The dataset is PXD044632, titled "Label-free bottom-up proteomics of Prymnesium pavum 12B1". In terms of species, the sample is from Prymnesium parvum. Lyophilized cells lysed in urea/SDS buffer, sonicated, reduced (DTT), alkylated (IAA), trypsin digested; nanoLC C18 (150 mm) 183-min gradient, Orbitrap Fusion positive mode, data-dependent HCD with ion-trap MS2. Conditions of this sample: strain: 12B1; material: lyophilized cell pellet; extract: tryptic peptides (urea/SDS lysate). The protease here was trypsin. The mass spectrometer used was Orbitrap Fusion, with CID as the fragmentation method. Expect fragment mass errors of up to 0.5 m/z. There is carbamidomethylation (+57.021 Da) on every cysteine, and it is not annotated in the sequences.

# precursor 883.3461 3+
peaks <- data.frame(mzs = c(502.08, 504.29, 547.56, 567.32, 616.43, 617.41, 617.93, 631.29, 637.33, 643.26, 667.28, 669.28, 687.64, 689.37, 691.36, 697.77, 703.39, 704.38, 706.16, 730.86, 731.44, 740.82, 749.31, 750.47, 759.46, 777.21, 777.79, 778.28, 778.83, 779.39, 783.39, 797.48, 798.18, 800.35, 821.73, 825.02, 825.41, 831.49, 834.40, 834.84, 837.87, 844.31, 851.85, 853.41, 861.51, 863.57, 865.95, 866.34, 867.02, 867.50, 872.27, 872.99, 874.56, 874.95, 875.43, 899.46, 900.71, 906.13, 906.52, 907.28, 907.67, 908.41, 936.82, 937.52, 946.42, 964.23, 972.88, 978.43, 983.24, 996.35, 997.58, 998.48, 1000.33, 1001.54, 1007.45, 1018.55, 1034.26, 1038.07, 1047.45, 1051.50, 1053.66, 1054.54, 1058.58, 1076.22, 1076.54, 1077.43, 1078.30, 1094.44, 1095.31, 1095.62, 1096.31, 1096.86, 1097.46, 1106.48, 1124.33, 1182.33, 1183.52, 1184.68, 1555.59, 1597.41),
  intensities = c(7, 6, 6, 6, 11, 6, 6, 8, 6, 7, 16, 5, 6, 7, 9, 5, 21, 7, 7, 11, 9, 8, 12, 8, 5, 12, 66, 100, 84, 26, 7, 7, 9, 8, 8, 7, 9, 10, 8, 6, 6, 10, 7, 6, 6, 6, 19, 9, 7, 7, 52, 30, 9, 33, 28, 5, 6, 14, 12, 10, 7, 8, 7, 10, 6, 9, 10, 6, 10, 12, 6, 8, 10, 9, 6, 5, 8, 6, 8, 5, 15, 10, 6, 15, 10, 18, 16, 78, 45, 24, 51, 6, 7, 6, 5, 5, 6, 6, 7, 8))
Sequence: ASPM(ox)GDMAEGMPDCEGPTMYDLEK (50%); ASPMGDM(ox)AEGMPDCEGPTMYDLEK (50%)
From protein: Uncharacterized protein (AB1Y20_000961, A0AB34KAM7)
Organism: Prymnesium parvum
Peak assignments, assuming the first: 504.29 [y4], 667.28 [y5], 899.46 [y7], 996.35 [y8], 1053.66 [y9], 778.28 [y13++], 872.27 [y15++], 706.16 [b7], 777.21 [b8], 906.13 [b9], 1094.44 [b11], 875.43 [b17++], 978.43 [y8-H2O], 834.40 [y14-H2O++], 866.34 [b17-H2O++], 749.31 [a8], 798.18 [y6 or b15++], 1054.54 [y9 M+1], 1095.31 [b11 M+1]